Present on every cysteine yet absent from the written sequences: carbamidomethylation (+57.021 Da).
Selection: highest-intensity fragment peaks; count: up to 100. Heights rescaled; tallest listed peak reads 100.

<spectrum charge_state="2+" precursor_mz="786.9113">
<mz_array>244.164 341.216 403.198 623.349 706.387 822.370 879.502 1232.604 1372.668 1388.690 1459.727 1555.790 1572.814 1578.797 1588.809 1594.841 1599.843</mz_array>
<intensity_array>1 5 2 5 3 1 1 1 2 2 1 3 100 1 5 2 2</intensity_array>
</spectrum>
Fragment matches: 244.164 (y2), 341.216 (y3), 623.349 (y6), 879.502 (y8), 1459.727 (y12), 822.370 (b6), 1232.604 (b10), 1572.814 (prec)
Shortlist:
  LSW(+31.99)FQQKPGQPPK, probability 35%
Measured neutral mass: 1571.808 Da

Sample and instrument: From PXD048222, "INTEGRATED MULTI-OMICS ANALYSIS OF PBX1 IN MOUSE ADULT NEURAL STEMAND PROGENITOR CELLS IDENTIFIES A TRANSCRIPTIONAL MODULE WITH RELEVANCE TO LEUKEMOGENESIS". The origin of the sample is Mus musculus. Digested with trypsin. Instrument: timsTOF Pro 2. The software merged each recognised isotope cluster into one peak at charge 1.